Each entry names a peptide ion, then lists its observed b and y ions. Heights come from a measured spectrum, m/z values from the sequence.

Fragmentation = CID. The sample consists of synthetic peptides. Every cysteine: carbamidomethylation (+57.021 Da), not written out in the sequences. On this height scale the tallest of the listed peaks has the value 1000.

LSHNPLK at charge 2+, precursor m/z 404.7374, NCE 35
#1 147.11 119 [y1]
#2 201.12 99 [b2]
#3 226.62 11 [b4++]
#4 236.15 7 [y4++]
#5 260.20 24 [y2]
#6 275.14 20 [b5++]
#7 304.68 1000 [y5++]
#8 338.18 108 [b3]
#9 348.20 410 [y6++]
#10 357.25 122 [y3]
#11 452.23 119 [b4]
#12 471.29 202 [y4]
#13 549.28 80 [b5]
#14 608.35 279 [y5]
#15 662.36 219 [b6]
#16 695.38 109 [y6]

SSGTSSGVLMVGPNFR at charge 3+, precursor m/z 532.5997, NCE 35
#1 175.07 98 [b2]
#2 175.12 98 [y1]
#3 232.09 11 [b3]
#4 267.15 112 [y4++]
#5 295.66 151 [y5++]
#6 322.19 47 [y2]
#7 333.14 23 [b4]
#8 345.19 230 [y6++]
#9 410.71 135 [y7++]
#10 420.17 36 [b5]
#11 436.23 83 [y3]
#12 467.25 81 [y8++]
#13 507.20 107 [b6]
#14 516.79 252 [y9++]
#15 533.28 12 [y4]
#16 545.30 11 [y10++]
#17 564.23 45 [b7]
#18 588.81 123 [y11++]
#19 590.30 1000 [y5]
#20 632.33 12 [y12++]
#21 663.29 44 [b8]
#22 689.37 289 [y6]
#23 711.36 47 [y14++]
#24 754.88 22 [y15++]
#25 776.38 65 [b9]
#26 820.41 61 [y7]
#27 907.42 87 [b10]
#28 933.50 26 [y8]
#29 1006.49 22 [b11]
#30 1063.51 20 [b12]
#31 1176.62 1 [y11]

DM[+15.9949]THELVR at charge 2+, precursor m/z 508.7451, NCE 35
#1 175.12 186 [y1]
#2 251.09 24 [b4++]
#3 263.07 156 [b2]
#4 274.19 126 [y2]
#5 327.19 184 [y5++]
#6 364.12 81 [b3]
#7 372.16 4 [b6++]
#8 377.71 386 [y6++]
#9 387.27 302 [y3]
#10 451.23 1000 [y7++]
#11 501.18 234 [b4]
#12 516.31 367 [y4]
#13 630.22 175 [b5]
#14 653.37 557 [y5]
#15 743.30 147 [b6]
#16 754.42 668 [y6]
#17 842.37 255 [b7]

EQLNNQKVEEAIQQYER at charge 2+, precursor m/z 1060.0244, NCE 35
#1 304.16 11 [y2]
#2 371.19 24 [b3]
#3 467.22 127 [y3]
#4 485.24 18 [b4]
#5 542.28 13 [b9++]
#6 583.28 7 [y9++]
#7 595.28 221 [y4]
#8 599.28 36 [b5]
#9 696.86 28 [y11++]
#10 723.34 476 [y5]
#11 727.34 61 [b6]
#12 760.89 24 [y12++]
#13 817.91 82 [y13++]
#14 826.92 29 [b14++]
#15 836.43 283 [y6]
#16 855.43 31 [b7]
#17 874.93 188 [y14++]
#18 907.46 532 [y7]
#19 908.45 242 [b15++]
#20 931.47 368 [y15++]
#21 954.50 165 [b8]
#22 972.97 10 [b16++]
#23 1036.51 388 [y8]
#24 1083.54 78 [b9]
#25 1165.55 1000 [y9]
#26 1212.59 114 [b10]
#27 1264.62 715 [y10]
#28 1283.62 49 [b11]
#29 1392.71 338 [y11]
#30 1396.71 103 [b12]
#31 1520.77 93 [y12]
#32 1524.77 41 [b13]
#33 1634.81 79 [y13]
#34 1652.82 30 [b14]
#35 1748.86 28 [y14]
#36 1861.94 11 [y15]
#37 1944.93 48 [b16]

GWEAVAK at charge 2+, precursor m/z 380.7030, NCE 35
#1 147.11 20 [y1]
#2 218.15 61 [y2]
#3 244.11 651 [b2]
#4 259.15 1 [y5++]
#5 317.22 33 [y3]
#6 352.19 75 [y6++]
#7 373.15 52 [b3]
#8 388.26 178 [y4]
#9 444.19 24 [b4]
#10 517.30 1000 [y5]
#11 543.26 47 [b5]
#12 614.29 35 [b6]
#13 703.38 1 [y6]

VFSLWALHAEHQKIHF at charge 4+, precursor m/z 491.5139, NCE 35
#1 166.09 6 [y1]
#2 182.11 1 [y4+++]
#3 208.62 1 [y3++]
#4 224.80 1 [y5+++]
#5 247.14 54 [b2]
#6 303.15 16 [y2]
#7 313.50 1 [y7+++]
#8 334.18 6 [b3]
#9 337.18 3 [y8+++]
#10 382.86 10 [y9+++]
#11 405.22 6 [y6++]
#12 416.23 5 [y3]
#13 431.22 5 [b11+++]
#14 444.24 9 [y11+++]
#15 447.26 12 [b4]
#16 469.75 8 [y7++]
#17 473.91 29 [b12+++]
#18 505.26 14 [y8++]
#19 506.27 50 [y12+++]
#20 513.28 1 [b9++]
#21 516.61 1 [b13+++]
#22 543.96 38 [y13+++]
#23 544.32 38 [y4]
#24 554.30 2 [b14+++]
#25 572.97 1000 [y14+++]
#26 599.99 28 [b15+++]
#27 621.99 154 [y15+++]
#28 630.34 14 [y10++]
#29 633.34 2 [b5]
#30 646.33 2 [b11++]
#31 665.85 21 [y11++]
#32 672.38 7 [y5]
#33 704.38 2 [b6]
#34 710.36 1 [b12++]
#35 758.89 39 [y12++]
#36 774.41 1 [b13++]
#37 809.44 1 [y6]
#38 815.44 4 [y13++]
#39 817.46 3 [b7]
#40 830.95 1 [b14++]
#41 858.95 1 [y14++]
#42 938.48 1 [y7]
#43 1009.52 2 [y8]
#44 1025.56 1 [b9]
#45 1146.58 1 [y9]
#46 1154.60 1 [b10]

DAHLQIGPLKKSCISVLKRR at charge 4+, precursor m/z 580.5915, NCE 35
#1 166.11 3 [y2++]
#2 175.12 47 [y1]
#3 187.07 16 [b2]
#4 191.47 9 [y4+++]
#5 219.11 11 [b4++]
#6 224.49 13 [y5+++]
#7 230.16 13 [y3++]
#8 253.50 11 [y6+++]
#9 283.14 13 [b5++]
#10 286.70 16 [y4++]
#11 291.20 4 [y7+++]
#12 324.13 189 [b3]
#13 331.22 13 [y2]
#14 336.24 13 [y5++]
#15 344.54 11 [y8+++]
#16 368.19 19 [b7++]
#17 373.55 13 [y9+++]
#18 401.24 18 [b11+++]
#19 416.25 103 [y10+++]
#20 416.72 103 [b8++]
#21 430.25 16 [b12+++]
#22 436.30 37 [y7++]
#23 437.21 98 [b4]
#24 458.95 117 [y11+++]
#25 459.32 117 [y3]
#26 473.26 44 [b9++]
#27 496.64 31 [y12+++]
#28 516.31 79 [y8++]
#29 529.00 255 [y13+++]
#30 537.31 73 [b10++]
#31 548.00 443 [y14+++]
#32 550.30 76 [b15+++]
#33 559.83 469 [y9++]
#34 565.27 284 [b5]
#35 572.40 294 [y4]
#36 583.32 6 [b16+++]
#37 585.70 50 [y15+++]
#38 601.36 71 [b11++]
#39 623.87 548 [y10++]
#40 628.38 357 [y16+++]
#41 644.87 87 [b12++]
#42 663.72 101 [b18+++]
#43 666.08 1000 [y17+++]
#44 671.47 104 [y5]
#45 678.36 141 [b6]
#46 687.92 186 [y11++]
#47 711.76 302 [y18+++]
#48 715.75 138 [b19+++]
#49 724.89 63 [b13++]
#50 735.38 127 [b7]
#51 735.44 127 [y19+++]
#52 744.46 103 [y12++]
#53 758.50 50 [y6]
#54 781.43 31 [b14++]
#55 792.99 186 [y13++]
#56 821.50 241 [y14++]
#57 824.95 13 [b15++]
#58 832.43 9 [b8]
#59 871.58 11 [y7]
#60 874.48 19 [b16++]
#61 878.04 171 [y15++]
#62 942.07 38 [y16++]
#63 945.52 58 [b9]
#64 995.07 3 [b18++]
#65 998.61 8 [y17++]
#66 1031.61 5 [y8]
#67 1073.61 17 [b10]
#68 1102.66 2 [y19++]
#69 1118.65 2 [y9]
#70 1201.71 1 [b11]

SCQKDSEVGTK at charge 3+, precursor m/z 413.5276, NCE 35
#1 147.11 62 [y1]
#2 153.09 5 [y3++]
#3 202.63 144 [y4++]
#4 248.07 575 [b2]
#5 248.16 575 [y2]
#6 252.62 32 [b4++]
#7 267.15 24 [y5++]
#8 305.18 774 [y3]
#9 310.13 316 [b5++]
#10 310.67 316 [y6++]
#11 353.64 161 [b6++]
#12 368.18 72 [y7++]
#13 376.13 56 [b3]
#14 404.25 1000 [y4]
#15 418.17 99 [b7++]
#16 496.21 842 [b9++]
#17 496.26 842 [y9++]
#18 504.22 121 [b4]
#19 533.29 226 [y5]
#20 546.73 68 [b10++]
#21 576.27 230 [y10++]
#22 619.25 93 [b5]
#23 620.33 206 [y6]
#24 706.28 47 [b6]
#25 735.35 98 [y7]
#26 835.33 171 [b7]
#27 863.45 5 [y8]
#28 934.39 6 [b8]
#29 991.41 3 [b9]
#30 991.51 3 [y9]

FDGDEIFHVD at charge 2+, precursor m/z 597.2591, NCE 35
#1 233.11 83 [y2]
#2 263.10 299 [b2]
#3 315.67 1 [y5++]
#4 320.12 57 [b3]
#5 370.17 314 [y3]
#6 380.19 2 [y6++]
#7 435.15 229 [b4]
#8 466.21 22 [y8++]
#9 481.21 187 [b8++]
#10 517.24 1000 [y4]
#11 523.72 44 [y9++]
#12 530.74 319 [b9++]
#13 564.19 145 [b5]
#14 630.32 449 [y5]
#15 677.28 220 [b6]
#16 759.37 348 [y6]
#17 824.35 95 [b7]
#18 874.39 118 [y7]
#19 931.42 825 [y8]
#20 961.41 212 [b8]
#21 1046.44 219 [y9]
#22 1060.47 20 [b9]

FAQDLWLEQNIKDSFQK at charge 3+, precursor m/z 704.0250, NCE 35
#1 211.62 1 [y3++]
#2 219.11 39 [b2]
#3 255.14 1 [y4++]
#4 275.17 3 [y2]
#5 347.17 49 [b3]
#6 376.70 38 [y6++]
#7 422.24 4 [y3]
#8 433.24 7 [y7++]
#9 462.20 57 [b4]
#10 490.26 31 [y8++]
#11 509.27 38 [y4]
#12 554.29 93 [y9++]
#13 575.28 112 [b5]
#14 618.81 136 [y10++]
#15 624.30 23 [y5]
#16 675.36 317 [y11++]
#17 752.39 22 [y6]
#18 761.36 71 [b6]
#19 768.40 602 [y12++]
#20 801.40 11 [b13++]
#21 824.94 345 [y13++]
#22 844.92 8 [b14++]
#23 865.48 8 [y7]
#24 874.45 53 [b7]
#25 882.45 880 [y14++]
#26 918.45 4 [b15++]
#27 946.48 1000 [y15++]
#28 979.52 7 [y8]
#29 982.00 217 [y16++]
#30 982.48 217 [b16++]
#31 1003.49 16 [b8]
#32 1107.58 8 [y9]
#33 1131.55 11 [b9]
#34 1236.62 7 [y10]
#35 1245.59 4 [b10]
#36 1349.71 2 [y11]
#37 1358.67 5 [b11]
#38 1486.77 1 [b12]
#39 1535.79 1 [y12]
#40 1601.80 1 [b13]
#41 1648.87 1 [y13]

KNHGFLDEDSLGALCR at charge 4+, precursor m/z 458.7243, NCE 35
#1 168.08 4 [y2++]
#2 175.12 34 [y1]
#3 195.44 2 [b5+++]
#4 219.12 10 [b4++]
#5 224.62 134 [y3++]
#6 233.13 23 [b6+++]
#7 243.15 8 [b2]
#8 260.14 92 [y4++]
#9 271.47 8 [b7+++]
#10 288.65 548 [y5++]
#11 292.65 2 [b5++]
#12 314.49 19 [b8+++]
#13 335.15 292 [y2]
#14 345.19 124 [y6++]
#15 349.19 12 [b6++]
#16 352.83 10 [b9+++]
#17 380.20 5 [b3]
#18 381.84 97 [b10+++]
#19 388.71 8 [y7++]
#20 406.71 12 [b7++]
#21 419.54 216 [b11+++]
#22 437.23 54 [b4]
#23 438.54 230 [b12+++]
#24 448.23 531 [y3]
#25 471.23 16 [b8++]
#26 499.92 215 [b14+++]
#27 510.74 6 [y9++]
#28 519.27 155 [y4]
#29 528.74 62 [b9++]
#30 530.58 98 [y14+++]
#31 553.26 44 [b15+++]
#32 568.26 22 [y10++]
#33 568.60 22 [y15+++]
#34 572.26 1000 [b10++]
#35 576.29 675 [y5]
#36 624.80 28 [y11++]
#37 628.80 917 [b11++]
#38 657.31 719 [b12++]
#39 689.38 28 [y6]
#40 692.83 362 [b13++]
#41 697.38 3 [b6]
#42 698.33 2 [y12++]
#43 795.37 2 [y14++]
#44 812.40 4 [b7]

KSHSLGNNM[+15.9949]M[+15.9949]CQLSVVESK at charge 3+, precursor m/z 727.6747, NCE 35
#1 216.13 59 [b2]
#2 231.63 22 [y4++]
#3 234.14 300 [y2]
#4 277.16 37 [b5++]
#5 281.17 24 [y5++]
#6 353.19 120 [b3]
#7 363.19 271 [y3]
#8 381.22 13 [y7++]
#9 419.71 47 [b8++]
#10 440.23 115 [b4]
#11 445.25 48 [y8++]
#12 462.26 437 [y4]
#13 493.23 186 [b9++]
#14 525.27 211 [y9++]
#15 553.31 359 [b5]
#16 561.32 277 [y5]
#17 610.33 116 [b6]
#18 646.76 288 [b11++]
#19 648.36 914 [y6]
#20 672.30 498 [y11++]
#21 761.44 703 [y7]
#22 767.33 578 [b13++]
#23 786.35 117 [y13++]
#24 810.85 166 [b14++]
#25 814.86 343 [y14++]
#26 838.42 178 [b8]
#27 860.38 368 [b15++]
#28 871.40 274 [y15++]
#29 889.50 281 [y8]
#30 909.92 662 [b16++]
#31 914.92 282 [y16++]
#32 974.44 1000 [b17++]
#33 985.45 136 [b9]
#34 1017.96 117 [b18++]
#35 1026.96 108 [y18++]
#36 1049.53 379 [y9]
#37 1132.49 21 [b10]
#38 1196.56 195 [y10]
#39 1292.52 27 [b11]
#40 1343.60 15 [y11]
#41 1420.58 4 [b12]

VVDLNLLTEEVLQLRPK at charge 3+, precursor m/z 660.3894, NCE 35
#1 199.14 20 [b2]
#2 244.17 10 [y2]
#3 257.18 1 [y4++]
#4 314.17 17 [b3]
#5 377.75 1 [y6++]
#6 400.27 7 [y3]
#7 427.26 10 [b4]
#8 427.28 10 [y7++]
#9 513.35 11 [y4]
#10 541.30 8 [b5]
#11 556.33 9 [y9++]
#12 606.85 17 [y10++]
#13 641.41 38 [y5]
#14 654.38 5 [b6]
#15 663.39 1 [y11++]
#16 719.94 24 [y12++]
#17 754.49 5 [y6]
#18 767.47 10 [b7]
#19 776.96 92 [y13++]
#20 833.50 67 [y14++]
#21 853.56 7 [y7]
#22 868.50 21 [b15++]
#23 868.51 21 [b8]
#24 891.01 1000 [y15++]
#25 940.55 78 [y16++]
#26 982.60 3 [y8]
#27 997.56 3 [b9]
#28 1111.65 1 [y9]
#29 1126.60 3 [b10]
#30 1212.69 1 [y10]
#31 1325.78 1 [y11]
#32 1466.81 1 [b13]